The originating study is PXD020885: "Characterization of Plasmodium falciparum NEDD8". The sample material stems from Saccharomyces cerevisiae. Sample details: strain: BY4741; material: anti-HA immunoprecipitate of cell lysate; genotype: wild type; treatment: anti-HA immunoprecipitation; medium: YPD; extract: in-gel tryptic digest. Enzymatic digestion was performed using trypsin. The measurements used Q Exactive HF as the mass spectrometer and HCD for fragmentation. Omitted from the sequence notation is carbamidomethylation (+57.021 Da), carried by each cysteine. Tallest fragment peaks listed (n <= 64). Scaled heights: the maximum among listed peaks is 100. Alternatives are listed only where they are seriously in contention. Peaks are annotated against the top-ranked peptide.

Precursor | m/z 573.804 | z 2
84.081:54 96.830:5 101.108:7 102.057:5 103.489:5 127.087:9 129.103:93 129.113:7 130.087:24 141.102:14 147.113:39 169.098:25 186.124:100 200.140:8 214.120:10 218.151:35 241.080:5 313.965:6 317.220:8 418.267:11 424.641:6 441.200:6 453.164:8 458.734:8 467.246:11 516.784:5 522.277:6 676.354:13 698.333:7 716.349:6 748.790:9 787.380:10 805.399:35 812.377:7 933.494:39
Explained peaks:
84.08	immonium K-NH3
101.11	immonium K
102.06	immonium E
129.10	y(1)-H2O
130.09	y(1)-NH3
147.11	y(1)
186.12	a(2)
200.14	y(2)-H2O
214.12	b(2)
218.15	y(2)
317.22	y(3)
418.27	y(4)
458.73	y(8)-NH3++
467.25	y(8)++
516.78	y(9)++
676.35	y(6)
787.38	y(7)-H2O
805.40	y(7)
812.38	b(7)-H2O
933.49	y(8)
Sequence: NVKEEETVAK
Estimated confidence: 99%
Next best: n/a
Modifications: none | Molecular formula: C48H83N13O19 | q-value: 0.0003 | Residues whose order the peaks leave open: none